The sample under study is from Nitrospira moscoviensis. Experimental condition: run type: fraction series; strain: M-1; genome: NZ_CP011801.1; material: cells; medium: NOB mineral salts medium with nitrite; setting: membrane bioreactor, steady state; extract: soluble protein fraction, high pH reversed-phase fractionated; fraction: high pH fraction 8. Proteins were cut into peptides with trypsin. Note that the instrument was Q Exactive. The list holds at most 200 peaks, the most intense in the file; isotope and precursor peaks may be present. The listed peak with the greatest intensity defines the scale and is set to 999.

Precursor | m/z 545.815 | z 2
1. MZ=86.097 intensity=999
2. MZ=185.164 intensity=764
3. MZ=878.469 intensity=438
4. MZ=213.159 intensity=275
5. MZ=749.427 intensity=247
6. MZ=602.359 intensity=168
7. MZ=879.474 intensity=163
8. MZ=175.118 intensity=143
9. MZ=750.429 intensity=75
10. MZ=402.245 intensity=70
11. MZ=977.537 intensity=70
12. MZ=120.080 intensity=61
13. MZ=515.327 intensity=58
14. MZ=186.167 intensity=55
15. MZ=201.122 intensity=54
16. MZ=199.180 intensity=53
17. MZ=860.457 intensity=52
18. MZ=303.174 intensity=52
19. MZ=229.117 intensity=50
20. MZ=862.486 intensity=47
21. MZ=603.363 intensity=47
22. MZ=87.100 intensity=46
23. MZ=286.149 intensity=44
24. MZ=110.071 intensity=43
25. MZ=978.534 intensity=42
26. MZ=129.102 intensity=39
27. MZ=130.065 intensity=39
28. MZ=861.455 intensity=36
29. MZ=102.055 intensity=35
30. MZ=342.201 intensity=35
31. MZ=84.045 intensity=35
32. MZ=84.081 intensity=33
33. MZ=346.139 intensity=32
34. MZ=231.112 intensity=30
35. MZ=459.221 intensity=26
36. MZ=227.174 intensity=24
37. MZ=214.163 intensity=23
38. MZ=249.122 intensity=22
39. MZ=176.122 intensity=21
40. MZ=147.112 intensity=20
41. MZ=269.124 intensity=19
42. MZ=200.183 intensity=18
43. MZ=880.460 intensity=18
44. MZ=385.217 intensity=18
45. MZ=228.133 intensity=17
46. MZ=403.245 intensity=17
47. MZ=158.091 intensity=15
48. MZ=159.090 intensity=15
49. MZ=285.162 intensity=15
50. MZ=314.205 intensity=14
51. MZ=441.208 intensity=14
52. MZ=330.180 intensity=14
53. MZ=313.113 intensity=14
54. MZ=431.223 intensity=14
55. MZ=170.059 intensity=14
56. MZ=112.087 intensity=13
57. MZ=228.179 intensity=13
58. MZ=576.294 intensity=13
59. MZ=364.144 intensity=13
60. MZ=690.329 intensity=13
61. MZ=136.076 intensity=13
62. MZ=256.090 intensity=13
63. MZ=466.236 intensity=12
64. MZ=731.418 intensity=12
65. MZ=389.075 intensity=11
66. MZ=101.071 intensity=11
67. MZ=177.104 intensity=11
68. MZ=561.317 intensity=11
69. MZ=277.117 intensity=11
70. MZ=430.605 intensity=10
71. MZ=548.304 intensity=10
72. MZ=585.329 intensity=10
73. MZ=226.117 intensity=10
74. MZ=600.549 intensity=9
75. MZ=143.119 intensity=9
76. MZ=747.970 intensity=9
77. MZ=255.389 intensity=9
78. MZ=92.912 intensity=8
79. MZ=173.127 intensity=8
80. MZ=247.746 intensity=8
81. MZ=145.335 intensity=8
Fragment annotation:
y1	175.118
y2	303.174
y3	402.245
y4	515.327
y5	602.359
y6	749.427
y7	878.469
y8	977.537
b2	213.159
b3	342.201
b5	576.294
y1-NH3	158.091
y2-NH3	286.149
y3-NH3	385.217
y5-NH3	585.329
y6-H2O	731.418
y7-H2O	860.457
y7-NH3^2	431.223
a2	185.164
a3	314.205
a5	548.304
internal-SL-CO	173.127
internal-SL	201.122
internal-VQ	228.133
internal-VE	229.117
internal-EF-CO	249.122
internal-EF	277.117
immonium E-H2O	84.045
immonium L/I	86.097
immonium Q	101.071
immonium E	102.055
immonium R-NH3	112.087
immonium F	120.080
immonium L/I M+1	87.100
y1 M+1	176.122
a2 M+1	186.167
b2 M+1	214.163
y3 M+1	403.245
y5 M+1	603.363
y6 M+1	750.429
y7-H2O M+1	861.455
y7 M+1	879.474
y8 M+1	978.534
Candidate: IVEFSLVQR
Estimated confidence: 0.99
Monoisotopic mass: 1089.6182 Da; Matched intensity: 86%; Source protein: Putative Heavy metal efflux pump, CzcA family, Acriflavine resistance protein B (NITMOv2_2410, A0A0K2GCY9); Protein positions: 5-13; Protein's organism: Nitrospira moscoviensis; Precursor neutral mass: 1089.615 Da; Order not fixed by the main ion series: none